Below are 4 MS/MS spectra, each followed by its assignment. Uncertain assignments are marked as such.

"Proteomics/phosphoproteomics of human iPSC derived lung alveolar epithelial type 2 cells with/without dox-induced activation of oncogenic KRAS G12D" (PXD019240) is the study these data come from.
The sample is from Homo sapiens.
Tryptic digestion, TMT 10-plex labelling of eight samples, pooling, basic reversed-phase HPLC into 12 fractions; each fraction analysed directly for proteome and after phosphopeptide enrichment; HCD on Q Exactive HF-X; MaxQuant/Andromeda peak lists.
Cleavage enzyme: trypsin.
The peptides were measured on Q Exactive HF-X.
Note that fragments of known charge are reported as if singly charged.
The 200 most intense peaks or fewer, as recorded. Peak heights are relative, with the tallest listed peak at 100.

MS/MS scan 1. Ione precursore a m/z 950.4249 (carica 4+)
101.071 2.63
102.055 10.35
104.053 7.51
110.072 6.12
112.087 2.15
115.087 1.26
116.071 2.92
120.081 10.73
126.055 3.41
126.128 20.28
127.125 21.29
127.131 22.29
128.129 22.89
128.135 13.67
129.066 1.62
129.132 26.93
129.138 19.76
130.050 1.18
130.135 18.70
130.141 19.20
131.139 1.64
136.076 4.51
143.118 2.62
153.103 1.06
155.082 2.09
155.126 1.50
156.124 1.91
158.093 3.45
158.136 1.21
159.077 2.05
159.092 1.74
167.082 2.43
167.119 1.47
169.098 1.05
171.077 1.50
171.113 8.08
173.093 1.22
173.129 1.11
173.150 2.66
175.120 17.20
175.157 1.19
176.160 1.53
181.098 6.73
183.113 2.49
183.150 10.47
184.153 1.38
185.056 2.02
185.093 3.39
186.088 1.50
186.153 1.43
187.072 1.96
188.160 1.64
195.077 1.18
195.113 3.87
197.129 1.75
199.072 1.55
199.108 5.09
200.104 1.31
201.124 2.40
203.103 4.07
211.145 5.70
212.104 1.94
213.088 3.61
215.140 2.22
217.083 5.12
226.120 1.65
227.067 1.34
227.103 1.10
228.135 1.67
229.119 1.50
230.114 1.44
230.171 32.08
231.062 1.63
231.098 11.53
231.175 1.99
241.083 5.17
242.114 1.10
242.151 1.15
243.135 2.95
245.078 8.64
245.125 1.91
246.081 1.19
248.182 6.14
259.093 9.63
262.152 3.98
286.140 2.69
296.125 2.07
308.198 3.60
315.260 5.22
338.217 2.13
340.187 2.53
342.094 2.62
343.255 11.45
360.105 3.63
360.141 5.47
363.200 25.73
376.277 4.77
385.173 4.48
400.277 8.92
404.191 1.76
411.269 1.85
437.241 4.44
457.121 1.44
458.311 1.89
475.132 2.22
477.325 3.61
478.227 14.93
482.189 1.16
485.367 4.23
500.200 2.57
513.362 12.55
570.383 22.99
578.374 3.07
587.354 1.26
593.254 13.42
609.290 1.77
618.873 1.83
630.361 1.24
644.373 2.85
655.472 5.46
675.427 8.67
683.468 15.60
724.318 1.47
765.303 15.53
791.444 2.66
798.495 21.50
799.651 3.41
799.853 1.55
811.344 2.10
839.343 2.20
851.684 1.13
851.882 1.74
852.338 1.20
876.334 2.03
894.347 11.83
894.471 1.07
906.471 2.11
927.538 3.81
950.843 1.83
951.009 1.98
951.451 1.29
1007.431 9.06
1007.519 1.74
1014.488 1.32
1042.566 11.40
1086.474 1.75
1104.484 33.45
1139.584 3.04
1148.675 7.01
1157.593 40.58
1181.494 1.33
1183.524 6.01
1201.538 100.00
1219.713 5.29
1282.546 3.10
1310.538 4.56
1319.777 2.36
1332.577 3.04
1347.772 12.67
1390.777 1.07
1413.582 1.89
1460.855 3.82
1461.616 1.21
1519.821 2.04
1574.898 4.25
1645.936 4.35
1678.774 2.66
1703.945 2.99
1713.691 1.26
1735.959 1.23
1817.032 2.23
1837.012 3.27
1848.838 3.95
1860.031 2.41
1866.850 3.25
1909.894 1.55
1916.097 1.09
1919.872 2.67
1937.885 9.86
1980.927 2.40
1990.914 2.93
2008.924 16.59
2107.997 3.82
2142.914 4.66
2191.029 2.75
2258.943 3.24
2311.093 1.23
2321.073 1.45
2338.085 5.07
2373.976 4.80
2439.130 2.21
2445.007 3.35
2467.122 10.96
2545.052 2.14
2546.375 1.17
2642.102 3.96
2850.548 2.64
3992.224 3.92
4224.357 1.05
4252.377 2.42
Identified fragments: [(175.120, "y(1)"), (262.152, "y(2)"), (363.200, "y(3)"), (478.227, "y(4)"), (593.254, "y(5)"), (765.303, "y(7)"), (894.347, "y(8)"), (1007.431, "y(9)"), (1104.484, "y(10)"), (1201.538, "y(11)"), (1332.577, "y(12)"), (1461.616, "y(13)"), (2545.052, "y(24)"), (2642.102, "y(25)"), (343.255, "b(1)"), (400.277, "b(2)"), (513.362, "b(3)"), (570.383, "b(4)"), (683.468, "b(5)"), (798.495, "b(6)"), (927.538, "b(7)"), (1042.566, "b(8)"), (1157.593, "b(9)"), (1678.774, "b(14)"), (1866.850, "b(16)"), (1937.885, "b(17)"), (2008.924, "b(18)"), (2107.997, "b(19)"), (2338.085, "b(21)"), (2467.122, "b(22)"), (158.093, "y(1)-NH3"), (245.125, "y(2)-NH3"), (876.334, "y(8)-H2O"), (1086.474, "y(10)-H2O"), (1183.524, "y(11)-H2O"), (1139.584, "b(9)-H2O"), (1848.838, "b(16)-H2O"), (1919.872, "b(17)-H2O"), (1990.914, "b(18)-H2O"), (2191.029, "b(20)-H2O"), (315.260, "a(1)"), (485.367, "a(3)"), (655.472, "a(5)"), (1909.894, "a(17)"), (1980.927, "a(18)"), (2439.130, "a(22)"), (143.118, "internal-GL-CO"), (155.082, "internal-TA-H2O"), (159.077, "internal-SA"), (167.119, "internal-PP-CO"), (171.113, "internal-GL"), (173.093, "internal-TA"), (173.129, "internal-VT-CO"), (181.098, "internal-PT-H2O"), (183.113, "internal-VT-H2O"), (183.150, "internal-PL-CO"), (185.093, "internal-DP-CO"), (187.072, "internal-EG"), (195.113, "internal-PP"), (199.072, "internal-DT-H2O"), (199.108, "internal-PT"), (201.124, "internal-VT"), (203.103, "internal-TE-CO"), (211.145, "internal-PL"), (212.104, "internal-SAA-H2O"), (213.088, "internal-DP"), (215.140, "internal-LE-CO"), (217.083, "internal-DT"), (227.067, "internal-DE-H2O"), (228.135, "internal-GLG"), (229.119, "internal-ID"), (230.114, "internal-SAA"), (231.062, "internal-DD"), (231.098, "internal-TE"), (241.083, "internal-EE-H2O"), (242.151, "internal-AAV"), (243.135, "internal-LE"), (245.078, "internal-DE"), (259.093, "internal-EE"), (286.140, "internal-GID"), (308.198, "internal-PPL"), (340.187, "internal-PLE"), (342.094, "internal-DED-H2O"), (360.105, "internal-DED"), (360.141, "internal-TEE"), (385.173, "internal-DPTA"), (437.241, "internal-PPLE"), (475.132, "internal-DEDD"), (609.290, "internal-PPLEGD"), (102.055, "immonium E"), (104.053, "immonium M"), (112.087, "immonium R-NH3"), (230.171, "tag ion"), (126.128, "reporter ion"), (127.125, "reporter ion"), (127.131, "reporter ion"), (128.129, "reporter ion"), (128.135, "reporter ion"), (129.132, "reporter ion"), (129.138, "reporter ion"), (130.135, "reporter ion"), (130.141, "reporter ion"), (131.139, "reporter ion"), (184.153, "internal-PL-CO isotope"), (231.175, "tag ion isotope"), (246.081, "internal-DE isotope")]
Shortlist:
- [TMT6plex]-LGLGIDEDDPTADDTSAAVTEEMPPLEGDDDTSR and a sodium ion in place of a proton (+21.982 Da), position not fixed by the fragments | 90%
Neutral mass: 3797.670 Da

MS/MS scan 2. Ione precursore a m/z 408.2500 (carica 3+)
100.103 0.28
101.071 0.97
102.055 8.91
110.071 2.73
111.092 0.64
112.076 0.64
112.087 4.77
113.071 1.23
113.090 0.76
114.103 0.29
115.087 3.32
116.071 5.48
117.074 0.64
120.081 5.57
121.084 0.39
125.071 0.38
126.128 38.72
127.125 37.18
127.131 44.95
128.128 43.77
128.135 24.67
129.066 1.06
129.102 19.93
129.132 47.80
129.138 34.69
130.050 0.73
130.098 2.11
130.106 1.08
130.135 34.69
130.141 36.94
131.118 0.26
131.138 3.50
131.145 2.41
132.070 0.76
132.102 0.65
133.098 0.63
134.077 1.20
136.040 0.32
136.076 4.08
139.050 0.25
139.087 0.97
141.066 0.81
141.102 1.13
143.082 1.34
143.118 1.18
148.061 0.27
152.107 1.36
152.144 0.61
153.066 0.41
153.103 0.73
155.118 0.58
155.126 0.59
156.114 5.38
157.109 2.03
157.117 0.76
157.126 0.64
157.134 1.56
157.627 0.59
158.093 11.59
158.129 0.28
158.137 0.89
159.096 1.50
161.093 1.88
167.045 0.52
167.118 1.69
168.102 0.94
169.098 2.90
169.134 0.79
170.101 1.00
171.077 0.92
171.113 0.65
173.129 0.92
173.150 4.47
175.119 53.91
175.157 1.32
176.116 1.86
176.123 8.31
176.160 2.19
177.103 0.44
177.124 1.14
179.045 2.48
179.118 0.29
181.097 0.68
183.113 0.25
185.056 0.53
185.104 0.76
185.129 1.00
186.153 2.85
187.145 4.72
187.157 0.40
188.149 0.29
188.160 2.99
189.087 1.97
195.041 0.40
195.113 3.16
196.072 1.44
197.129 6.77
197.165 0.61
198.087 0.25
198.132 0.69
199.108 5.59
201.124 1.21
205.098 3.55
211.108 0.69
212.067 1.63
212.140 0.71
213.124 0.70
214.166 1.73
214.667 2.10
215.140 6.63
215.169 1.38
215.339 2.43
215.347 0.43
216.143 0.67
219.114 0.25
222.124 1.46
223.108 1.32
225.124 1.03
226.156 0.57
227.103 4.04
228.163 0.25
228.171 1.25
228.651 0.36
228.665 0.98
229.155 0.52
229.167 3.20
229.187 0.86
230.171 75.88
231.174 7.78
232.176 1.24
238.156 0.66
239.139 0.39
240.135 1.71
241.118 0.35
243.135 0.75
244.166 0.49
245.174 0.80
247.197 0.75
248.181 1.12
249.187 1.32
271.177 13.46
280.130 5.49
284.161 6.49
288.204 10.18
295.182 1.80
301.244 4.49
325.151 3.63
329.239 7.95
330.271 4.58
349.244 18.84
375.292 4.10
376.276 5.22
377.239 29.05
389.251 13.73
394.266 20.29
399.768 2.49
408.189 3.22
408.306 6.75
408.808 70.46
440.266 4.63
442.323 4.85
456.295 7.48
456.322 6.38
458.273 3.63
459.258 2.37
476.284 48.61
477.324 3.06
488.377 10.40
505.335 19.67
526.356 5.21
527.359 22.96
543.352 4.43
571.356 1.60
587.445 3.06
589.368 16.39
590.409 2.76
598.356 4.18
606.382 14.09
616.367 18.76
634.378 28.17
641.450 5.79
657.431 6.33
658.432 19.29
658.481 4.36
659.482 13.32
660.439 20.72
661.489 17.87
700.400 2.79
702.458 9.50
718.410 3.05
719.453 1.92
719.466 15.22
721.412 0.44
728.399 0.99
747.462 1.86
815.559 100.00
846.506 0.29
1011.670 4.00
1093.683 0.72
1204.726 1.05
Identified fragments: [(175.119, "y(1)"), (288.204, "y(2)"), (389.251, "y(3)"), (476.284, "y(4)"), (589.368, "y(5)"), (197.129, "y(5)+++"), (718.410, "y(6)"), (505.335, "b(2)"), (634.378, "b(3)"), (747.462, "b(4)"), (157.109, "y(1)-H2O"), (158.093, "y(1)-NH3"), (271.177, "y(2)-NH3"), (458.273, "y(4)-H2O"), (459.258, "y(4)-NH3"), (571.356, "y(5)-H2O"), (700.400, "y(6)-H2O"), (244.166, "b(2)-H2O++"), (616.367, "b(3)-H2O"), (606.382, "a(3)"), (719.466, "a(4)"), (102.055, "immonium E"), (112.087, "immonium R-NH3"), (120.081, "immonium F"), (230.171, "tag ion"), (126.128, "reporter ion"), (127.125, "reporter ion"), (127.131, "reporter ion"), (128.128, "reporter ion"), (128.135, "reporter ion"), (129.132, "reporter ion"), (129.138, "reporter ion"), (130.135, "reporter ion"), (130.141, "reporter ion"), (131.138, "reporter ion"), (131.145, "reporter ion"), (113.090, "immonium R-NH3 isotope"), (121.084, "immonium F isotope"), (159.096, "y(1)-NH3 isotope"), (176.123, "y(1) isotope"), (177.124, "y(1) 2nd isotope"), (231.174, "tag ion isotope"), (232.176, "tag ion 2nd isotope")]
Shortlist:
- FK[TMT6plex]ELSTLR | 99%
Elemental formula: C53[13C]4H96N13[15N]O15; Precursor mass error: -0.2 ppm; Neutral mass: 1221.728 Da

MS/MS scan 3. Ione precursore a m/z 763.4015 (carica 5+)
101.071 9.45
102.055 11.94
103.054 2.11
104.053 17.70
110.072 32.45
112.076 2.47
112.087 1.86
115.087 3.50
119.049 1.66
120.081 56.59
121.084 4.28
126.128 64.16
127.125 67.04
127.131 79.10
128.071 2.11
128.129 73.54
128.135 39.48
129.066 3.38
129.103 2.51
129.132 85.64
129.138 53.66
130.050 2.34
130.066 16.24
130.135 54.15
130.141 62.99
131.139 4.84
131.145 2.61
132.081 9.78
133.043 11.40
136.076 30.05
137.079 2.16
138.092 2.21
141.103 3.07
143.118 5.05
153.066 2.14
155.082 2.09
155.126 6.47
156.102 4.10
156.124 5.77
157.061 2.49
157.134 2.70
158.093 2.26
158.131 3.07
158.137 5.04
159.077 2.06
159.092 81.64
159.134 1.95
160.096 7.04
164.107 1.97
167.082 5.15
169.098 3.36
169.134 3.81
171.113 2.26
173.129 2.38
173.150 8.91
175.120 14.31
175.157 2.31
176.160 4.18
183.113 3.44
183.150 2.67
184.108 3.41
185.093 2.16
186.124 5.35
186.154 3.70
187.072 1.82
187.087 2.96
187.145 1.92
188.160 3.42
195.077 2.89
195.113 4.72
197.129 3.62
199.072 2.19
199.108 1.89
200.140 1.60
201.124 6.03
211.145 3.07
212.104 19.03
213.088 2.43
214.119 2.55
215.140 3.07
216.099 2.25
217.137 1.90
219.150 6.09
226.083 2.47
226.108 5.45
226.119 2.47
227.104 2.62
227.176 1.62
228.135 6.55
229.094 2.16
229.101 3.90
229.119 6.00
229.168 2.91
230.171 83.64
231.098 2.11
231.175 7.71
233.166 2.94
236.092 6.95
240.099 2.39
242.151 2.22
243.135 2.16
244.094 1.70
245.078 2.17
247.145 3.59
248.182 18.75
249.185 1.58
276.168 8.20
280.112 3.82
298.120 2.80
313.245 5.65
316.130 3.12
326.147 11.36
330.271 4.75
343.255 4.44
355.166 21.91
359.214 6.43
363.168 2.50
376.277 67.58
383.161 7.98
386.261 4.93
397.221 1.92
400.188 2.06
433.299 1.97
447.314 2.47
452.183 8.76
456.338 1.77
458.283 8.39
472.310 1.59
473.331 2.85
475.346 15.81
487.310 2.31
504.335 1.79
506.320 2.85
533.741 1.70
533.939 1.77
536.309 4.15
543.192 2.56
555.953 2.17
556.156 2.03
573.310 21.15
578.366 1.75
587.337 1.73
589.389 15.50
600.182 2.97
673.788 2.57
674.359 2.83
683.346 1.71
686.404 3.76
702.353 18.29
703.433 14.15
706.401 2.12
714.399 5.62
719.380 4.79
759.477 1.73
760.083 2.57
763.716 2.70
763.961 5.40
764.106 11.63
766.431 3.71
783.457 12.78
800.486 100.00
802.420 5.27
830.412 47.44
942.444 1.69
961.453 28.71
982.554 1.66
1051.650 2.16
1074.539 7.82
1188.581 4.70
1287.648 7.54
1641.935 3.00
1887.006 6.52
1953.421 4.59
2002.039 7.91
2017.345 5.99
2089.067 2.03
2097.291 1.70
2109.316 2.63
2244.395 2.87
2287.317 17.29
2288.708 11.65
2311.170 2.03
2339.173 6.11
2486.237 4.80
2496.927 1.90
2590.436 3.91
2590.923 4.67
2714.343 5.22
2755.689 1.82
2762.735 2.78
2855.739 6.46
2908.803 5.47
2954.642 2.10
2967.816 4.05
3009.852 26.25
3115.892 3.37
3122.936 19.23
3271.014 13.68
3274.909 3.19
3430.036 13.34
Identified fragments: [(376.277, "y(1)"), (475.346, "y(2)"), (589.389, "y(3)"), (703.433, "y(4)"), (800.486, "y(5)"), (359.214, "b(1)"), (458.283, "b(2)"), (573.310, "b(3)"), (702.353, "b(4)"), (830.412, "b(5)"), (961.453, "b(6)"), (1074.539, "b(7)"), (1188.581, "b(8)"), (1287.648, "b(9)"), (1887.006, "b(12)"), (2002.039, "b(13)"), (2089.067, "b(14)"), (2339.173, "b(16)"), (2486.237, "b(17)"), (2714.343, "b(19)"), (686.404, "y(4)-NH3"), (783.457, "y(5)-NH3"), (674.359, "a(4)"), (802.420, "a(5)"), (2311.170, "a(16)"), (183.150, "internal-IP-CO"), (184.108, "internal-PN-CO"), (186.124, "internal-NV-CO"), (200.140, "internal-LN-CO"), (201.124, "internal-VE-CO"), (211.145, "internal-IP"), (212.104, "internal-PN"), (214.119, "internal-NV"), (219.150, "internal-FV-CO"), (228.135, "internal-LN"), (229.094, "internal-NN"), (229.119, "internal-VE"), (245.078, "internal-DE"), (247.145, "internal-FV"), (298.120, "internal-EW-H2O"), (316.130, "internal-EW"), (326.147, "internal-PNN"), (472.310, "internal-NK[TMT6plex]"), (587.337, "internal-NK[TMT6plex]N[Deamidated]"), (101.071, "immonium Q"), (102.055, "immonium E"), (104.053, "immonium M"), (120.081, "immonium F"), (136.076, "immonium Y"), (159.092, "immonium W"), (230.171, "tag ion"), (126.128, "reporter ion"), (127.125, "reporter ion"), (127.131, "reporter ion"), (128.129, "reporter ion"), (128.135, "reporter ion"), (129.132, "reporter ion"), (129.138, "reporter ion"), (130.135, "reporter ion"), (130.141, "reporter ion"), (131.139, "reporter ion"), (131.145, "reporter ion"), (121.084, "immonium F isotope"), (137.079, "immonium Y isotope"), (160.096, "immonium W isotope"), (231.175, "tag ion isotope")]
Shortlist:
- [TMT6plex]-EVDEQMLNVQNK[TMT6plex]N[Deamidated]SSYFVEWIPNNVK[TMT6plex] | 80%
- [TMT6plex]-EVDEQMLNVQN[Deamidated]K[TMT6plex]NSSYFVEWIPNNVK[TMT6plex] | 20%
Neutral mass: 3811.971 Da

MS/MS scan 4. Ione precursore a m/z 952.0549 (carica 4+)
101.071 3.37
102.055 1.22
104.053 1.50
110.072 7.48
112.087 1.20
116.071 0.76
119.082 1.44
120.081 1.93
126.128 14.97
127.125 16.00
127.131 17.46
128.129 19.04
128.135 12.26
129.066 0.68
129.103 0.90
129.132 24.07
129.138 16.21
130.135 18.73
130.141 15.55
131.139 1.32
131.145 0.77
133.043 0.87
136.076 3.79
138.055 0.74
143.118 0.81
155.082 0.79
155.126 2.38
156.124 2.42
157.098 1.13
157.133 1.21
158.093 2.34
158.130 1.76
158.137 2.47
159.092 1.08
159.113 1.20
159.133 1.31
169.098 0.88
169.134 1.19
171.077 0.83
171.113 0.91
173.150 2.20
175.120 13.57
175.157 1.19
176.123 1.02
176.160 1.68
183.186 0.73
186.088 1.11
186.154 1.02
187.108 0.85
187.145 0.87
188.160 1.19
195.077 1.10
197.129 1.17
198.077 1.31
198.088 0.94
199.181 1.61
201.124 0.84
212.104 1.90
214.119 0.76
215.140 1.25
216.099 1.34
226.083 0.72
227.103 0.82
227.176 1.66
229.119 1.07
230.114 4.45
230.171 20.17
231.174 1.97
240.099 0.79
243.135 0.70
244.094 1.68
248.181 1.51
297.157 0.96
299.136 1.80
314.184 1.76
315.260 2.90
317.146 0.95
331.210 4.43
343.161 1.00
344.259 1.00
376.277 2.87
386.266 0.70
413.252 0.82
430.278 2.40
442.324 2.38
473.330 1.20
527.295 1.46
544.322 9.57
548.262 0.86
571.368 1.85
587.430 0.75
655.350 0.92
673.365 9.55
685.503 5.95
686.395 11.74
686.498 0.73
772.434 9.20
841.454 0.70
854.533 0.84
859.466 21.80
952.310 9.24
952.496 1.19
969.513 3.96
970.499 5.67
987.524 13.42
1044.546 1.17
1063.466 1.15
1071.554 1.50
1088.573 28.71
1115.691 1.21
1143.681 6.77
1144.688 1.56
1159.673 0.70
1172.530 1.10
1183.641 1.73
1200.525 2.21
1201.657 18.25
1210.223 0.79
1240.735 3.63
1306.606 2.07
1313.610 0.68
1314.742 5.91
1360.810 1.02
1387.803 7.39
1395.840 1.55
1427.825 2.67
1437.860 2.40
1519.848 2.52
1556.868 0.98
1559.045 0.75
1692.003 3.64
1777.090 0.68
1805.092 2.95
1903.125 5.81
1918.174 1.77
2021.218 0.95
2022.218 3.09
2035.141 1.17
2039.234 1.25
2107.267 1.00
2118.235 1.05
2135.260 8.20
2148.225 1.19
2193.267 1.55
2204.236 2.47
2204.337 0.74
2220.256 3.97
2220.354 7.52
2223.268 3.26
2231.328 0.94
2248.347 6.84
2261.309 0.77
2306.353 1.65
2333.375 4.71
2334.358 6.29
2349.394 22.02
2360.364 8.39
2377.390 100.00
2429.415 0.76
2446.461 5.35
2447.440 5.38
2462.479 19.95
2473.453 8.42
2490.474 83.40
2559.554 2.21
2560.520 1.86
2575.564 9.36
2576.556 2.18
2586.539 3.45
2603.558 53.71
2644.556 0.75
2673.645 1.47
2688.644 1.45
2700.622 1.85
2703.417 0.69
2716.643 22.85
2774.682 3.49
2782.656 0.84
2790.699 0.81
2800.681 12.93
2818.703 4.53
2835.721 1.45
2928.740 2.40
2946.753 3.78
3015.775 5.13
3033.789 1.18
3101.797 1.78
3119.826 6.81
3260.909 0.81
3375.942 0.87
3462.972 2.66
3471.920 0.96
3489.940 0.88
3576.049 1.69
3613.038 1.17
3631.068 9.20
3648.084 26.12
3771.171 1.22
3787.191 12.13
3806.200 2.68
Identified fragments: [(175.120, "y(1)"), (331.210, "y(3)"), (430.278, "y(4)"), (544.322, "y(5)"), (673.365, "y(6)"), (772.434, "y(7)"), (859.466, "y(8)"), (987.524, "y(9)"), (1088.573, "y(10)"), (1201.657, "y(11)"), (1314.742, "y(12)"), (1427.825, "y(13)"), (1556.868, "y(14)"), (442.324, "b(2)"), (571.368, "b(3)"), (686.395, "b(4)"), (1437.860, "b(8)"), (2021.218, "b(11)"), (2135.260, "b(12)"), (2248.347, "b(13)"), (2377.390, "b(14)"), (2490.474, "b(15)"), (2603.558, "b(16)"), (2716.643, "b(17)"), (3260.909, "b(22)"), (158.093, "y(1)-NH3"), (314.184, "y(3)-NH3"), (413.252, "y(4)-NH3"), (527.295, "y(5)-NH3"), (655.350, "y(6)-H2O"), (841.454, "y(8)-H2O"), (969.513, "y(9)-H2O"), (970.499, "y(9)-NH3"), (1071.554, "y(10)-NH3"), (1183.641, "y(11)-H2O"), (3101.797, "y(23)-NH3"), (2118.235, "b(12)-NH3"), (2231.328, "b(13)-NH3"), (2360.364, "b(14)-NH3"), (2473.453, "b(15)-NH3"), (2586.539, "b(16)-NH3"), (2800.681, "b(18)-NH3"), (2928.740, "b(19)-NH3"), (3015.775, "b(20)-NH3"), (315.260, "a(1)"), (2107.267, "a(12)"), (2220.354, "a(13)"), (2349.394, "a(14)"), (2462.479, "a(15)"), (2575.564, "a(16)"), (2688.644, "a(17)"), (129.103, "internal-VG-CO"), (157.098, "internal-VG"), (159.113, "internal-SV-CO"), (169.098, "internal-SV-H2O"), (187.108, "internal-SV"), (187.145, "internal-LT-CO"), (197.129, "internal-LT-H2O"), (198.088, "internal-QS-H2O"), (199.181, "internal-LI-CO"), (201.124, "internal-VE-CO"), (212.104, "internal-TQ-H2O"), (214.119, "internal-NV"), (215.140, "internal-LT"), (216.099, "internal-QS"), (226.083, "internal-EN-H2O"), (227.176, "internal-LI"), (229.119, "internal-VE"), (230.114, "internal-TQ"), (243.135, "internal-LE"), (244.094, "internal-EN"), (299.136, "internal-TQS-H2O"), (317.146, "internal-TQS"), (343.161, "internal-VEN"), (101.071, "immonium Q"), (102.055, "immonium E"), (110.072, "immonium H"), (112.087, "immonium R-NH3"), (230.171, "tag ion"), (126.128, "reporter ion"), (127.125, "reporter ion"), (127.131, "reporter ion"), (128.129, "reporter ion"), (128.135, "reporter ion"), (129.132, "reporter ion"), (129.138, "reporter ion"), (130.135, "reporter ion"), (130.141, "reporter ion"), (131.139, "reporter ion"), (131.145, "reporter ion"), (176.123, "y(1) isotope"), (231.174, "tag ion isotope"), (2022.218, "b(11) isotope"), (2576.556, "a(16) isotope")]
Shortlist:
- [TMT6plex]-LVEDTK[TMT6plex]HRPK[TMT6plex]ENLELILTQSVENVGVR with an M+1 precursor | 99%
Elemental formula: C159[13C]12H290N43[15N]3O50; Neutral mass: 3804.190 Da (M+1 peak)